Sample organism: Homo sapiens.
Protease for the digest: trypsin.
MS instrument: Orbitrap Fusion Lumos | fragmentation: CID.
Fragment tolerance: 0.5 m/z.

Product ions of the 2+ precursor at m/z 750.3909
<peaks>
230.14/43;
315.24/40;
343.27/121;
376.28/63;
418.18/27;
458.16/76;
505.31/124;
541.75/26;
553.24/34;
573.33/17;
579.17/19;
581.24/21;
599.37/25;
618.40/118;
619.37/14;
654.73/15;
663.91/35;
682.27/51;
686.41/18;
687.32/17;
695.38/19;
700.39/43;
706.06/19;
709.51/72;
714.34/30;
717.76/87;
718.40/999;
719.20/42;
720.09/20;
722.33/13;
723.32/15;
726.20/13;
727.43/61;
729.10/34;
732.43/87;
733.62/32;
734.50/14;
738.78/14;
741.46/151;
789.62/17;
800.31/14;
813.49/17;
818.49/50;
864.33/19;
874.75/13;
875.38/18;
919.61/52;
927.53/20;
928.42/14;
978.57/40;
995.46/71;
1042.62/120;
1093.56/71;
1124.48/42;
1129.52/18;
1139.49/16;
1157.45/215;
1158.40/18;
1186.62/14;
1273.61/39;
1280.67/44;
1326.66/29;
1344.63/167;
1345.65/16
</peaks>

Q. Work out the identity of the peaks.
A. [(458.16, "y5+"), (1157.45, "y11+"), (343.27, "b1+"), (553.24, "b3+"), (700.39, "b4+"), (927.53, "b6+"), (1042.62, "b7+"), (1186.62, "b9+"), (1273.61, "b10+"), (1344.63, "b11+"), (682.27, "b4-H2O+"), (1326.66, "b11-H2O+"), (315.24, "a1+"), (741.46, "precursor-H2O++"), (928.42, "b6+ iso1"), (1158.40, "y11+ iso1"), (1345.65, "b11+ iso1")]

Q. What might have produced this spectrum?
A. (tmt)-IPLM(ox)LNDSGSAH (near certain, 99%)

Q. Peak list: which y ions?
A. y5 and y11.

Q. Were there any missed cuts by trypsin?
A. None present.